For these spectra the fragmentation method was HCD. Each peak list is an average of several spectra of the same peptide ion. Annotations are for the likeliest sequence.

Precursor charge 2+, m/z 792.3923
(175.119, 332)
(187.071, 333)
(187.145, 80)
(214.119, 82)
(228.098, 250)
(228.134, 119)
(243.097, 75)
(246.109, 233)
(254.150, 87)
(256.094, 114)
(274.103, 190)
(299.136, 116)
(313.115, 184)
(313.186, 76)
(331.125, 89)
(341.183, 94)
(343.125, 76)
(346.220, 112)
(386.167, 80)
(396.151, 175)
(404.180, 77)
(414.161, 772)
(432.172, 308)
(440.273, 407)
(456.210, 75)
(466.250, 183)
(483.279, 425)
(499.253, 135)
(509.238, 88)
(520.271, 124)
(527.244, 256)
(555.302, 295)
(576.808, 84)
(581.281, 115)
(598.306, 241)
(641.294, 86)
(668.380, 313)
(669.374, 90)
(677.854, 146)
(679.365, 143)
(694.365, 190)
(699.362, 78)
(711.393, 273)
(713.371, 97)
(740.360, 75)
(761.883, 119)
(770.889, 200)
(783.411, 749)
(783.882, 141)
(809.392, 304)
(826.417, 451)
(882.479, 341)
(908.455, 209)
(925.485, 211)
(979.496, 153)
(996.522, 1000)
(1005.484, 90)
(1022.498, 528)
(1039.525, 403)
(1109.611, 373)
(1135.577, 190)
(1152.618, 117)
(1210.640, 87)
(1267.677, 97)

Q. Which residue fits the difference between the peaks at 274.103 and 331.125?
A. The difference is 57.022, which corresponds to glycine (G), residue mass 57.021.

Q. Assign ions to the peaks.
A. 175.12 (y1) | 346.22 (y2) | 483.28 (y3) | 598.31 (y4) | 711.39 (y5) | 826.42 (y6) | 925.49 (y7) | 1039.53 (y8) | 520.27 (y8^2+) | 1152.62 (y9) | 576.81 (y9^2+) | 699.36 (y12^2+) | 187.07 (b2) | 274.10 (b3) | 331.13 (b4) | 432.17 (b5) | 466.25 (y3-NH3) | 581.28 (y4-NH3) | 694.37 (y5-NH3) | 809.39 (y6-NH3) | 908.46 (y7-NH3) | 1022.50 (y8-NH3) | 1135.58 (y9-NH3) | 256.09 (b3-H2O) | 313.12 (b4-H2O) | 414.16 (b5-H2O) | 527.24 (b6-H2O) | 641.29 (b7-H2O) | 740.36 (b8-H2O) | 246.11 (a3) | 404.18 (a5) | 783.88 (precursor-NH3^2+) | 214.12 (internal NV) | 228.13 (internal IN)

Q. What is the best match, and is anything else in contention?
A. DASGTINVDIDHK[Carbamyl]R, probability 99%